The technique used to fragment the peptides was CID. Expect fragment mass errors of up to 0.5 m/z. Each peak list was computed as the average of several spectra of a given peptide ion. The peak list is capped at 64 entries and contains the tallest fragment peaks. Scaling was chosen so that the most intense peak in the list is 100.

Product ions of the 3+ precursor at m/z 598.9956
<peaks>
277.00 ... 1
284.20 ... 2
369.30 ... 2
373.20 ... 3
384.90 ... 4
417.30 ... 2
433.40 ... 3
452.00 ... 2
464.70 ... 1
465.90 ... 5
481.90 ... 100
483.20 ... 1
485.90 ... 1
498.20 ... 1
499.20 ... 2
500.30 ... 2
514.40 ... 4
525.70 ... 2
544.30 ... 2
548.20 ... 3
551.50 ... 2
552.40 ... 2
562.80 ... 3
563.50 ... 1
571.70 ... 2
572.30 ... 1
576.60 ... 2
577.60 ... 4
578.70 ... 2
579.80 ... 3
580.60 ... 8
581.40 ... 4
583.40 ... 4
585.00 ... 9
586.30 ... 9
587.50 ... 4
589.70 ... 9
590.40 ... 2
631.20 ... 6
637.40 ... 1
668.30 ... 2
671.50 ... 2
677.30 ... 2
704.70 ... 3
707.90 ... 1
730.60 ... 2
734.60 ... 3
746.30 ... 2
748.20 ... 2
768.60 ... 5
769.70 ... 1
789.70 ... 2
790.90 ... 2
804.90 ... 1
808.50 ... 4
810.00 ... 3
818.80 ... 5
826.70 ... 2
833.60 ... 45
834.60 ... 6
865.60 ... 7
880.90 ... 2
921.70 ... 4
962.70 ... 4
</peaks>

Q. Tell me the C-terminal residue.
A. Lysine, written K.

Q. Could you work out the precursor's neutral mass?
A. 1793.965 Da, from (m/z − 1.00728) × 3.

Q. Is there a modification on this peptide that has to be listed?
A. Yes. On the peptide: carbamidomethylation on C14.

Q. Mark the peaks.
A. {"671.50": "y6", "768.60": "y7 +P", "384.90": "y7(2+)", "865.60": "y8 +P", "433.40": "y8(2+)", "962.70": "y9 +P", "481.90": "y9(2+)", "734.60": "b7", "833.60": "b8 +V", "417.30": "b8(2+)", "465.90": "b9(2+) +P", "514.40": "b10(2+) +P", "748.20": "b14(2+)", "769.70": "y7 M+1", "834.60": "b8 M+1"}

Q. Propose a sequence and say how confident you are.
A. VPHPVGFVPPPPLC[Carbamidomethyl]PGK - very high, 99%

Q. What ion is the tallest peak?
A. Identity of m/z 481.90: y9(2+) - the last 9 residues (PPPPLCPGK), charge 2+.

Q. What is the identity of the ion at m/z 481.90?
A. m/z 481.90 is y9(2+): the last 9 residues (PPPPLCPGK), charge 2+.